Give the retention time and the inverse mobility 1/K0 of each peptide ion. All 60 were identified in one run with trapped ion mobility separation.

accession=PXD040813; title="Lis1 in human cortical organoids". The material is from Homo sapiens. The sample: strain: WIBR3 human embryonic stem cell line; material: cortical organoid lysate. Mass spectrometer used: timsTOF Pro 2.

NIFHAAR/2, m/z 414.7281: 9.5 min, 1/K0 0.752
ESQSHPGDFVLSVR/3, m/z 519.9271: 38.9 min, 1/K0 0.788
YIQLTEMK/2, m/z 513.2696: 36.0 min, 1/K0 0.819
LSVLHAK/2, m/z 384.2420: 26.8 min, 1/K0 0.691
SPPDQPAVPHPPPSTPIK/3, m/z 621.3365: 34.5 min, 1/K0 0.864
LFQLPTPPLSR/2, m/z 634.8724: 63.7 min, 1/K0 0.894
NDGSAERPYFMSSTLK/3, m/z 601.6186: 39.1 min, 1/K0 0.798
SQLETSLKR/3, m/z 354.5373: 10.8 min, 1/K0 0.681
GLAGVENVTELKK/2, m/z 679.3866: 33.4 min, 1/K0 0.972
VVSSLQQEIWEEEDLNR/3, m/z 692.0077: 59.6 min, 1/K0 0.875
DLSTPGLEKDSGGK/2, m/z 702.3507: 20.8 min, 1/K0 0.945
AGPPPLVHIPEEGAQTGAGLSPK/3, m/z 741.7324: 50.8 min, 1/K0 0.971
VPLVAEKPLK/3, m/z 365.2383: 25.5 min, 1/K0 0.711
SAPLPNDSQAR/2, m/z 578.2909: 12.8 min, 1/K0 0.859
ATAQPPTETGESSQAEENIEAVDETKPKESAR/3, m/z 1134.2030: 34.7 min, 1/K0 1.116
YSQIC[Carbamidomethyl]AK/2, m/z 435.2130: 7.6 min, 1/K0 0.761
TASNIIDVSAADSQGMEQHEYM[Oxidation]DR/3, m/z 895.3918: 43.3 min, 1/K0 0.931
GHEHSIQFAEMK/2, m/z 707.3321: 25.8 min, 1/K0 0.942
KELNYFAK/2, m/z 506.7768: 16.6 min, 1/K0 0.832
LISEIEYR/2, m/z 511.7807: 35.1 min, 1/K0 0.832
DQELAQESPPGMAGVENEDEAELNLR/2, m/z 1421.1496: 61.1 min, 1/K0 1.289
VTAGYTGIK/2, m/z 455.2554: 17.2 min, 1/K0 0.786
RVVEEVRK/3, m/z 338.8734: 3.6 min, 1/K0 0.646
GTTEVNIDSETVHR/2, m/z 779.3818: 22.3 min, 1/K0 1.010
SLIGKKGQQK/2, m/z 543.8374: 0.7 min, 1/K0 0.858
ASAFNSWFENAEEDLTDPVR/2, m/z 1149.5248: 84.5 min, 1/K0 1.190
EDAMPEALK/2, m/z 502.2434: 26.8 min, 1/K0 0.815
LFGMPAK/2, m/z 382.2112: 34.9 min, 1/K0 0.713
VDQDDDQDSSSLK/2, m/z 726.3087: 10.4 min, 1/K0 0.946
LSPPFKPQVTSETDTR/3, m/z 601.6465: 36.5 min, 1/K0 0.810
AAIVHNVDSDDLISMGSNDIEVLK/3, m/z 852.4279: 66.6 min, 1/K0 0.985
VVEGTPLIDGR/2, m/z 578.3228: 34.3 min, 1/K0 0.882
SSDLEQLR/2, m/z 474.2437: 19.7 min, 1/K0 0.790
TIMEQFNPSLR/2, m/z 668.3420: 50.1 min, 1/K0 0.905
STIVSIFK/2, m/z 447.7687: 48.3 min, 1/K0 0.760
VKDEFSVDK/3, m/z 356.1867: 13.5 min, 1/K0 0.653
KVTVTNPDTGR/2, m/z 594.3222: 8.2 min, 1/K0 0.855
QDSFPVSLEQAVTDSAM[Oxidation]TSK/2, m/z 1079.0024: 64.1 min, 1/K0 1.158
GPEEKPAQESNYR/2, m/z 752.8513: 7.8 min, 1/K0 0.942
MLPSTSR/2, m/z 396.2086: 10.2 min, 1/K0 0.726
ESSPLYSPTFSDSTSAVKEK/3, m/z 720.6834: 41.7 min, 1/K0 0.906
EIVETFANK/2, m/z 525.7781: 29.6 min, 1/K0 0.820
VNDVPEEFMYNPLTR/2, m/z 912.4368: 66.0 min, 1/K0 1.060
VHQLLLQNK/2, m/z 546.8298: 16.1 min, 1/K0 0.873
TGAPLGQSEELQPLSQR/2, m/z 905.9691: 44.6 min, 1/K0 1.058
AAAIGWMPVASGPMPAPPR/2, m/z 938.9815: 65.5 min, 1/K0 1.055
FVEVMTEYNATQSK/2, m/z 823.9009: 43.6 min, 1/K0 1.012
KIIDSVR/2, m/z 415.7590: 9.9 min, 1/K0 0.765
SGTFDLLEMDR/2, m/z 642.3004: 60.6 min, 1/K0 0.906
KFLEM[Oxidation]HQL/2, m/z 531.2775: 22.5 min, 1/K0 0.872
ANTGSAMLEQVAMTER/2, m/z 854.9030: 49.4 min, 1/K0 1.022
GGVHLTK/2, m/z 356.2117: 4.0 min, 1/K0 0.702
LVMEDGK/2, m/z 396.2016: 11.0 min, 1/K0 0.699
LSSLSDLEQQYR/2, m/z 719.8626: 48.2 min, 1/K0 0.950
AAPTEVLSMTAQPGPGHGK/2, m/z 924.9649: 37.1 min, 1/K0 1.106
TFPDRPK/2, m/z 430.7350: 8.5 min, 1/K0 0.775
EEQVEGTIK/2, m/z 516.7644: 12.3 min, 1/K0 0.804
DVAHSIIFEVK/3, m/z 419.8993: 51.7 min, 1/K0 0.713
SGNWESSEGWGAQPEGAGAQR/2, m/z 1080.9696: 38.8 min, 1/K0 1.094
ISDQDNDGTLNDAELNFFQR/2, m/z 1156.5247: 64.6 min, 1/K0 1.185